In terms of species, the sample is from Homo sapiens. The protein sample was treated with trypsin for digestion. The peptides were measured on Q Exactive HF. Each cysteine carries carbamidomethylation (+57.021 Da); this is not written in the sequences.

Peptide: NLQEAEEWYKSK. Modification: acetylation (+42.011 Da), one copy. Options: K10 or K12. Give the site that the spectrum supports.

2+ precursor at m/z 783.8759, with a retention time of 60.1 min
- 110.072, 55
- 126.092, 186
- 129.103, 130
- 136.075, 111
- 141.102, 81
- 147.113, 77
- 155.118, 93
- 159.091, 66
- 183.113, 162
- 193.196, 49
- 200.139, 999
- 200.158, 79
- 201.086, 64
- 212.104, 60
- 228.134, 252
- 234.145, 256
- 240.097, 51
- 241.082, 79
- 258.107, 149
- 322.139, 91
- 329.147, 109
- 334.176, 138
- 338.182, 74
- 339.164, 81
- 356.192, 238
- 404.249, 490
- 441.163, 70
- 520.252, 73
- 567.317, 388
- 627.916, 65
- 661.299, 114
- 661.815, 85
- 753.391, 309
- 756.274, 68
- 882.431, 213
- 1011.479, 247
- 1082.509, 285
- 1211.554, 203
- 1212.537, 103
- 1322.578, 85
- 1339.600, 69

Evidence: y1 at 147.113 and y2 at 234.145. Fits K10. Does not fit K12. Result: site K10, NLQEAEEWYK[Acetyl]SK.

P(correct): 0.99
Matched peaks:
126.092 K(ac)-NH3 immonium
129.103 y1-H2O
136.075 Y immonium
147.113 y1
159.091 W immonium
200.139 a2
201.086 int. EA
228.134 b2
234.145 y2
240.097 int. QE-H2O
258.107 int. QE
329.147 int. QEA
334.176 int. YK[Acetyl]
338.182 b3-H2O
339.164 b3-NH3
356.192 b3
404.249 y3
520.252 int. WYK[Acetyl]
567.317 y4
661.299 y10-H2O 2+
753.391 y5
882.431 y6
1011.479 y7
1082.509 y8
1211.554 y9
1322.578 y10-NH3
1339.600 y10